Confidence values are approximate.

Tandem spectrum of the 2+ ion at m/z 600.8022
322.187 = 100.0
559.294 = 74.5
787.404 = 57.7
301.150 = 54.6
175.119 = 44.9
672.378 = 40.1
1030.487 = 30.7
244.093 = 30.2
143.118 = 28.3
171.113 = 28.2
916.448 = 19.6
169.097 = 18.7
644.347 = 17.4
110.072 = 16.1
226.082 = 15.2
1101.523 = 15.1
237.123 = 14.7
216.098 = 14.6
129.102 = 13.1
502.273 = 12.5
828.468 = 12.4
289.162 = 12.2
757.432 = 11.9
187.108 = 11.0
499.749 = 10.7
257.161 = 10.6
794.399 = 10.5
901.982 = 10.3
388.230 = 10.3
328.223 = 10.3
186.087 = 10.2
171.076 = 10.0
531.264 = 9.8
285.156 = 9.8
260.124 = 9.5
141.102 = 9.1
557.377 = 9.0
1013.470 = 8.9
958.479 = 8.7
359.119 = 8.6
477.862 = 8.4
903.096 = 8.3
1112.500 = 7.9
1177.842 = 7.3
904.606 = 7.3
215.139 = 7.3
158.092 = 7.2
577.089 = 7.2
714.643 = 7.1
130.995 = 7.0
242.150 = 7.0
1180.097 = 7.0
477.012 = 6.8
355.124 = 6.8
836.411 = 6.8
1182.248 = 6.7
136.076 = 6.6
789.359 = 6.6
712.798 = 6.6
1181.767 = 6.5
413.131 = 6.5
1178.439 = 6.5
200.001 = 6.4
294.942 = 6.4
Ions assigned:
175.119  y(1)+ +R
289.162  y(2)+ +N
388.230  y(3)+ +V
502.273  y(4)+ +N
559.294  y(5)+ +G
672.378  y(6)+ +L
787.404  y(7)+ +D
916.448  y(8)+ +E
1030.487  y(9)+ +N
1101.523  y(10)+ +A
171.113  b(2)+ +VA
285.156  b(3)+ +N
158.092  y(1)-NH3+
1013.470  y(9)-NH3+
143.118  a(2)+
257.161  a(3)+
186.087  int AN
216.098  int NE-CO
226.082  int NE-H2O
244.093  int NE
359.119  int NED
Interpretation: VANEDLGNVNR
Conf.: 99%
Elemental formula: C48H81N17O19; Calculated mass: 1199.5895 Da; Mass error: +0.3 ppm; Explained intensity: 48%; Bonds covered: 10 of 10; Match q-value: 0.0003; Protein: Fructose-bisphosphate aldolase (A0A0F7SJ72); Species: Phaffia rhodozyma; Order not shown by the fragments: none

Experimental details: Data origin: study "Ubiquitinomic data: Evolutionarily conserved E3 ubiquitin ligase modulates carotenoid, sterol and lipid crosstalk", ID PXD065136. The specimen is from Phaffia rhodozyma. Experimental condition: strain: CBS 6938; material: cells; time: 12 h culture; extract: K-ε-GG ubiquitin remnant peptide enrichment. enzyme=trypsin. Instrument: Q Exactive HF-X, HCD.